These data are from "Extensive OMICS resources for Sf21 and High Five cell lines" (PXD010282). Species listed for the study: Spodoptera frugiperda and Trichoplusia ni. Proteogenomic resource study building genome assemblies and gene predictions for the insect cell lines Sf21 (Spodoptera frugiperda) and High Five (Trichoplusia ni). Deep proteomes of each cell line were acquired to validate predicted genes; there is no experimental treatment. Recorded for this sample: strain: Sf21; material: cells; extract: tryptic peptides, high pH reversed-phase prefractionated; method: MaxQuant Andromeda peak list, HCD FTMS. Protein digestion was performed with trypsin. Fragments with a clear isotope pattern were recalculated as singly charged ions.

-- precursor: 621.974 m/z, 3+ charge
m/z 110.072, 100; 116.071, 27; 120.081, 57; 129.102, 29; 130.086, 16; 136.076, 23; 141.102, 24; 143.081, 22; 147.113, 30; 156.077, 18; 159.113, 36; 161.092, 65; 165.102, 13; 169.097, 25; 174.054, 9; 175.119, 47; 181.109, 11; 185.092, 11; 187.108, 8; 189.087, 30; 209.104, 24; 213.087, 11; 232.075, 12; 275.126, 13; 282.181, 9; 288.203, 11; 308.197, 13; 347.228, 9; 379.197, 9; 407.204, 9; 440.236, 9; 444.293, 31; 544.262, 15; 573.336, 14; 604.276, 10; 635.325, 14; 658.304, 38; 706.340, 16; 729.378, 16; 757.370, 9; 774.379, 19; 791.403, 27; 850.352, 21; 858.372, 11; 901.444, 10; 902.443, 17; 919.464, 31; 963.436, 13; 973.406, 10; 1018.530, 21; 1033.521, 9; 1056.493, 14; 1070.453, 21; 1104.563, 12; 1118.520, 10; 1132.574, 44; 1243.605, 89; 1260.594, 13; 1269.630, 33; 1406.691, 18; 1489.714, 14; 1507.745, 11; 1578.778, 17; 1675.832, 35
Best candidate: TSPATHHNVQW(diox)EGLVR (good, 90%)
Molecular formula: C80H122N26O26 | Calculated mass: 1862.9024 Da | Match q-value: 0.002 | Observed mass: 1862.900 Da | Order not fixed by the main ion series: T1-S2, G13-V15
Annotation: {"immonium H": 110.072, "a2": 161.092, "y1": 175.119, "y9": 1132.574, "int(PATHHN)": 658.304, "y14": 1675.832, "y10": 1269.630, "y7": 919.464, "y4": 444.293, "b2": 189.087, "y6": 791.403, "int(PA)": 169.097, "int(PA-CO)": 141.102, "y8": 1018.530, "y6-NH3": 774.379, "y11": 1406.691, "y13": 1578.778, "y7-NH3": 902.443, "int(PATHH)": 544.262, "y10++": 635.325, "y5": 573.336, "b10-NH3": 1056.493, "int(HH)": 275.126, "y12": 1507.745, "int(SP)": 185.092, "y7-H2O": 901.444, "int(PATH)": 407.204}